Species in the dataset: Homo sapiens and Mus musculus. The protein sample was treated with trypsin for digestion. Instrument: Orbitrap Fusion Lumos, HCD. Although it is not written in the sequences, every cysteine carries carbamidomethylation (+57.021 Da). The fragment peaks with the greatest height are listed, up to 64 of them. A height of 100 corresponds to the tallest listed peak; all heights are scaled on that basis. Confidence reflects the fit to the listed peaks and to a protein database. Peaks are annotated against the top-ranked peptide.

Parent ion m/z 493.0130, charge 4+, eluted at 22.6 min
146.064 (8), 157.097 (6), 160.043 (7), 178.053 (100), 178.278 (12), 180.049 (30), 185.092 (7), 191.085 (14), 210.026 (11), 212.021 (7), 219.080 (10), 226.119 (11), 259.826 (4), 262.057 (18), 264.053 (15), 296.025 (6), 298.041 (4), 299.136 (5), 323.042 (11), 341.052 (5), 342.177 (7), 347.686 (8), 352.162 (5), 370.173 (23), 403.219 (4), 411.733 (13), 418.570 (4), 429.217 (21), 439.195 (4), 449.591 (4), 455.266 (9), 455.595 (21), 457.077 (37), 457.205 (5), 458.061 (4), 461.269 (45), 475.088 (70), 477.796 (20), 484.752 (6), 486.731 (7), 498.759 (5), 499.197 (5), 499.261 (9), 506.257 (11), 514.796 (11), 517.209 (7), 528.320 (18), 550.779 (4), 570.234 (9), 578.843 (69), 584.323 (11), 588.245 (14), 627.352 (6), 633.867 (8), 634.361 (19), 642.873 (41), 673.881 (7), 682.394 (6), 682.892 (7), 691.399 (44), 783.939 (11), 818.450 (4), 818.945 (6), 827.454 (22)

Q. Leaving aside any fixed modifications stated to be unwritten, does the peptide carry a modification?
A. No, there is none to report.

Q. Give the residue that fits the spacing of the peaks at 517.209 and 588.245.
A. Gap 71.036: alanine (A), residue mass 71.037.

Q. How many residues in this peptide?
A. Number of residues: 19.

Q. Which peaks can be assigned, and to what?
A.
y8++	477.796
y9++ +T	528.320
y10++ +T	578.843
y11++ +Q	642.873
y12++ +P	691.399
y12+++	461.269
y15++ +GGA	783.939
y16++ +S	827.454
y17+++ +P	584.323
b2 +MS	219.080
b6	517.209
b7 +A	588.245
y11-H2O++	633.867
y11-NH3++	634.361
y12-H2O++	682.394
y12-NH3++	682.892
y16-H2O++	818.450
y16-NH3++	818.945
b6-H2O	499.197
b7-H2O	570.234
a2	191.085
int(SP-CO)	157.097
int(SP)	185.092
int(PQ)	226.119
int(PSGG)	299.136
int(PSGGA)	370.173

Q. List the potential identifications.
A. MSPSGGAPQTTPTLRSRPK [99%]

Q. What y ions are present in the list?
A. y8, y9, y10, y11, y12, y15, y16 and y17.

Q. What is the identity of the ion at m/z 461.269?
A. The signal at m/z 461.269 is annotated y12+++: the last 12 residues (PQTTPTLRSRPK), charge 3+.

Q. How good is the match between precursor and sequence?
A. Calc. m/z 493.0125, error +0.9 ppm.